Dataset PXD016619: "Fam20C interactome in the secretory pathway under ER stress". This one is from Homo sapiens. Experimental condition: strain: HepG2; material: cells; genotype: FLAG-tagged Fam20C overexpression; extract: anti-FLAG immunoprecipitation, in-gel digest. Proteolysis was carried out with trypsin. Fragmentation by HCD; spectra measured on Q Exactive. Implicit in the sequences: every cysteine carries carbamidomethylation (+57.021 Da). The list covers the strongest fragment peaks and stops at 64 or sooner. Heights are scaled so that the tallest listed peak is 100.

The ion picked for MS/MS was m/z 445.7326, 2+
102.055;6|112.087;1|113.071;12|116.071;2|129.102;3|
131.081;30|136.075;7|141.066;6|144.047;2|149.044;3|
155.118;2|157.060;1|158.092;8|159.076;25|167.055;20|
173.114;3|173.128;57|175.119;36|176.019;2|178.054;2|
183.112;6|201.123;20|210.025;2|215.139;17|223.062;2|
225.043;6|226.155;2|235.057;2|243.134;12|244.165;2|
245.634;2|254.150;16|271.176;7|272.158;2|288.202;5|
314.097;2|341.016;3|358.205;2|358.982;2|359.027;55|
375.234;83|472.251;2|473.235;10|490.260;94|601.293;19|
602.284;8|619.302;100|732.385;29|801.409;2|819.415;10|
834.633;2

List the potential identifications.
ASLEN[+0.9840]SLR, probability 99%

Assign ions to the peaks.
175.119 y1
288.202 y2
375.234 y3
490.260 y4
245.634 y4^2
619.302 y5
732.385 y6
819.415 y7
159.076 b2
272.158 b3
158.092 y1-NH3
271.176 y2-NH3
358.205 y3-NH3
472.251 y4-H2O
473.235 y4-NH3
601.293 y5-H2O
801.409 y7-H2O
141.066 b2-H2O
254.150 b3-H2O
131.081 a2
244.165 a3
173.128 SL-CO internal
183.112 SL-H2O internal
201.123 SL internal
215.139 LE-CO internal
243.134 LE internal
102.055 E immonium
112.087 R-NH3 immonium

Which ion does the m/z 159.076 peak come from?
The peak at m/z 159.076 belongs to b2, i.e. the first 2 residues (AS), charge 1+.

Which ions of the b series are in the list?
b2 and b3.